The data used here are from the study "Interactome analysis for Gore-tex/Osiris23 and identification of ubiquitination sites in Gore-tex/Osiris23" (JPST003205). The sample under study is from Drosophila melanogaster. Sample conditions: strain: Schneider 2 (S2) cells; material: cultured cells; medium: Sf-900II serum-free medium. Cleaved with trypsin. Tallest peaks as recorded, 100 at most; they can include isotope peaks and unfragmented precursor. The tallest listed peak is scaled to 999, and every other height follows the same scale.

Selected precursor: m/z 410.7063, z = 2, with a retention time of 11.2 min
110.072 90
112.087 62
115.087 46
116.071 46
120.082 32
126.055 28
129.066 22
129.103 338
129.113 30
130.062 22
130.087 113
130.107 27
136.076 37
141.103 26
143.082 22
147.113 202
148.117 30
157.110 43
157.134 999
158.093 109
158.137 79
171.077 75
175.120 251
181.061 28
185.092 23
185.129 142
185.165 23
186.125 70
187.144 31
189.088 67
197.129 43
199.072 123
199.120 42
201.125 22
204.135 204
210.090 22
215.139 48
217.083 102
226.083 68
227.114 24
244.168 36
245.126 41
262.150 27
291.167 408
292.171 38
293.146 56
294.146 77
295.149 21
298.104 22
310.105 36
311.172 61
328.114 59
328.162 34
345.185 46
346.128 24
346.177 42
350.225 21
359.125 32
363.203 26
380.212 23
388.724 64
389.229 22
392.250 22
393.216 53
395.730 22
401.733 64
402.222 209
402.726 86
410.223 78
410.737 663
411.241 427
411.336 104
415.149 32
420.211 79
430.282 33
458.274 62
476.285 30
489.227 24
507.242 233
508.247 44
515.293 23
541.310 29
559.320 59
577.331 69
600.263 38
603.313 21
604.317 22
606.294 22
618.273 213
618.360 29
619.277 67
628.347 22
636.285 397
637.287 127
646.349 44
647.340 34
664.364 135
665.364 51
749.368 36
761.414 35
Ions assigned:
157.134  a2
291.167  y3
636.285  y6
129.103  y1-H2O
507.242  y5
618.273  y6-H2O
204.135  y2
147.113  y1
185.129  b2
637.287  y6 M+1
199.072  ES-H2O internal
130.087  y1-NH3
217.083  ES internal
420.211  y4
158.137  a2 M+1
186.125  y2-H2O
619.277  y6-H2O M+1
189.088  ES-CO internal
328.114  ESE-H2O internal
508.247  y5 M+1
292.171  y3 M+1
749.368  y7
148.117  y1 M+1
489.227  y5-H2O
346.128  ESE internal
Candidates, best first: {"AIESESGK": 0.99}
Modified residues: none; Calculated monoisotopic mass: 819.3974 Da; Precursor error: +0.8 ppm; Protein match: Huntingtin interacting protein 1 (Hip1, Q8MQJ8); Residues: 1002-1009